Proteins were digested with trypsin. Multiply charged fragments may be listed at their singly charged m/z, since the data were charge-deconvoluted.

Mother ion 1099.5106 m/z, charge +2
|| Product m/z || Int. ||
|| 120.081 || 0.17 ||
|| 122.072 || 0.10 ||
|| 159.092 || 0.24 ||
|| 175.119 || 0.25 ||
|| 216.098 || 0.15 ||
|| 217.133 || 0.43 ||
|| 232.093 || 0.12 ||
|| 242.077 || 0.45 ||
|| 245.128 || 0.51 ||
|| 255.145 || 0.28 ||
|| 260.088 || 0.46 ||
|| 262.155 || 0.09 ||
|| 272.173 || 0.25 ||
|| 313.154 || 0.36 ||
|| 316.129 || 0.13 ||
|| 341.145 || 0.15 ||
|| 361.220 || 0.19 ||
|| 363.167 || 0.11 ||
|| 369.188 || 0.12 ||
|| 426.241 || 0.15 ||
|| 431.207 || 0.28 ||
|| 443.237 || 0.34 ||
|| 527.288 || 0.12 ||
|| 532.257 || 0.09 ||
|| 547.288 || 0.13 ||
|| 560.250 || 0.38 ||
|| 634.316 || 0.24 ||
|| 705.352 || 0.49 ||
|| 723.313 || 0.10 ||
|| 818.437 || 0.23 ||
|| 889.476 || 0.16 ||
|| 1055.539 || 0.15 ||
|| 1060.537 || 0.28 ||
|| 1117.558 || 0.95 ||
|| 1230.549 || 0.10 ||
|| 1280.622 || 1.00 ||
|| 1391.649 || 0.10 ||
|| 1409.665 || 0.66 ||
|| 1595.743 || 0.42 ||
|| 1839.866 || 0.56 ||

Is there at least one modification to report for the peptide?
None to report.

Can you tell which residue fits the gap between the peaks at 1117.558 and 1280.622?
The step is 163.064; tyrosine (Y) has residue mass 163.063 and matches it.

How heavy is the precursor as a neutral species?
The m/z less the proton mass (1.00728), all multiplied by 2, is 2197.007 Da.

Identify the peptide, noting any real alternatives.
DGSVPFWEYGGNAIASGESVR
Reliability: 99%

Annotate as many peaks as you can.
imm F at 120.08 | imm W at 159.09 | y1 at 175.12 | ASG internal at 216.10 | PF-CO internal at 217.13 | a3 at 232.09 | b3-H2O at 242.08 | PF internal at 245.13 | b3 at 260.09 | WE internal at 316.13 | b4-H2O at 341.15 | y3 at 361.22 | PFW internal at 431.21 | y5 at 547.29 | PFWE internal at 560.25 | y6 at 634.32 | y7 at 705.35 | PFWEY internal at 723.31 | y8 at 818.44 | y9 at 889.48 | y11 at 1060.54 | y12 at 1117.56 | y13 at 1280.62 | y14-H2O at 1391.65 | y14 at 1409.67 | y15 at 1595.74 | y17 at 1839.87